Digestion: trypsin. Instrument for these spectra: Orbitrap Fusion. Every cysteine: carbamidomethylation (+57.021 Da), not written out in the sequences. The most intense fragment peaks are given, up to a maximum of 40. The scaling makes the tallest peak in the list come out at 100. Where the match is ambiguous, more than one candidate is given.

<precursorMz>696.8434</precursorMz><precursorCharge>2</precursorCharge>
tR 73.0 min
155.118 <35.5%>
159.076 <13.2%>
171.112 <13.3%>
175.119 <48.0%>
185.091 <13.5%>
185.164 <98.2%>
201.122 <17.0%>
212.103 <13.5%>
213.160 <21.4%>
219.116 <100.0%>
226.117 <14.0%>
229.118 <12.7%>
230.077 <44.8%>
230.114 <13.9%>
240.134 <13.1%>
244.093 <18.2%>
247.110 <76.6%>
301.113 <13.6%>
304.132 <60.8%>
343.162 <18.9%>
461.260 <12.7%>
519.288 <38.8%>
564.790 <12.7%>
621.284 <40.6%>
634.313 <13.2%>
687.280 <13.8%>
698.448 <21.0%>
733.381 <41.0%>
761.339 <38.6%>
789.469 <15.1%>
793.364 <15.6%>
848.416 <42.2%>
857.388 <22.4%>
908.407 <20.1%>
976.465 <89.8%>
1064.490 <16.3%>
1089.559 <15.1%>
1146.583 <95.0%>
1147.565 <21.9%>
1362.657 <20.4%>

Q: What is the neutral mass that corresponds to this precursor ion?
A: Result 1391.672 Da; calc: (m/z − 1.00728) × 2.

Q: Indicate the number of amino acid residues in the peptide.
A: Its length is 14 residues.

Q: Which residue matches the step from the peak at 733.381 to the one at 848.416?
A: Gap of 115.035 observed, consistent with residue mass 115.027 for aspartate (D).

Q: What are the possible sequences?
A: M(ox)VGLGADVDTAATR 0.99

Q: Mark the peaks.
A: int GL at 171.112 | y1 at 175.119 | a2 at 219.116 | b3-CH4SO at 240.134 | int GAD at 244.093 | b2 at 247.110 | b3 at 304.132 | int GADV at 343.162 | y5 at 519.288 | y12-H2O^2 at 564.790 | y6 at 634.313 | y7 at 733.381 | y8 at 848.416 | y10 at 976.465 | y11 at 1089.559 | y12 at 1146.583

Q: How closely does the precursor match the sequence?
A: Referenced to the computed m/z of 696.8430, the error is +0.6 ppm.

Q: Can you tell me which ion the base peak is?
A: The peak at m/z 219.116 comes from a2, that is, the first 2 residues (MV), charge 1+, minus CO.